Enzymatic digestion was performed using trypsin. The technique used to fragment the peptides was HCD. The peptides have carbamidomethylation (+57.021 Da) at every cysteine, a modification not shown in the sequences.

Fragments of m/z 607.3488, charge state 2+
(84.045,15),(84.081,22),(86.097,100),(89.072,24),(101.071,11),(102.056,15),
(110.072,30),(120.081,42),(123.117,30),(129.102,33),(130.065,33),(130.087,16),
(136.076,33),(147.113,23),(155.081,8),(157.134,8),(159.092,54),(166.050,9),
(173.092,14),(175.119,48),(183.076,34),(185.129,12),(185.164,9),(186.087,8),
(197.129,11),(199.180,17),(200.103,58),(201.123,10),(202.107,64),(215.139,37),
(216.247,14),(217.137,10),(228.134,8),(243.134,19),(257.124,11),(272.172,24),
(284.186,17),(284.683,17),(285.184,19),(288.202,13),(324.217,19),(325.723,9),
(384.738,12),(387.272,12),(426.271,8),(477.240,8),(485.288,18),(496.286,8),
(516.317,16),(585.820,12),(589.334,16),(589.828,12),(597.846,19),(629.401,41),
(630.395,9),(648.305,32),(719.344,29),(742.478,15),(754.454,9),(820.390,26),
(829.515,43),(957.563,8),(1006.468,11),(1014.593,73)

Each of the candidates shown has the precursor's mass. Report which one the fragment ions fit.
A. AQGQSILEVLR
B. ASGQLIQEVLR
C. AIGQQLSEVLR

Final answer: A, AQGQSILEVLR.

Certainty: near certain, 99%
Identified fragments: 175.119 y1+, 288.202 y2+, 387.272 y3+, 516.317 y4+, 629.401 y5+, 742.478 y6+, 829.515 y7+, 1014.593 y9+, 200.103 b2+, 257.124 b3+, 183.076 b2-NH3+, 84.045 imm(E-H2O), 86.097 imm(L/I), 101.071 imm(Q), 102.056 imm(E)